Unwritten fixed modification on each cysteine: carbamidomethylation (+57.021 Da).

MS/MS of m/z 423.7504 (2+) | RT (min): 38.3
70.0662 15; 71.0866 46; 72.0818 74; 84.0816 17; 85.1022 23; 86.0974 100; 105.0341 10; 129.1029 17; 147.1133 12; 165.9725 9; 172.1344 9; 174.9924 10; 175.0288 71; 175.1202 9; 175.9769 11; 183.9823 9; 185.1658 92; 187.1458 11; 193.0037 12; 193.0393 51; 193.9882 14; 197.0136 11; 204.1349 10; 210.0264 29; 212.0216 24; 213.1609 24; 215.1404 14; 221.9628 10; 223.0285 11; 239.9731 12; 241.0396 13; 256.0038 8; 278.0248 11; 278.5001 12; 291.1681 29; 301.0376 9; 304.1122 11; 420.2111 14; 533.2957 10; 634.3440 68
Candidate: VITLESGK, 99%
Mods: none | Formula: C37H67N9O13 | Calculated monoisotopic mass: 845.4858 Da | Mass error: +0.5 ppm | Cleavages seen: 6 of 7 | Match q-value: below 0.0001 | Order not fixed by the main ion series: V1-I2
Ions assigned: 86.0974 immonium L/I, 185.1658 a2, 72.0818 immonium V, 634.3440 y6, 291.1681 y3, 213.1609 b2, 129.1029 y1-H2O, 84.0816 immonium K-NH3, 420.2111 y4, 215.1404 int. IT, 147.1133 y1, 187.1458 int. IT-CO, 533.2957 y5, 204.1349 y2

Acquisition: The enzyme used for digestion was trypsin. The spectra were recorded on Q Exactive.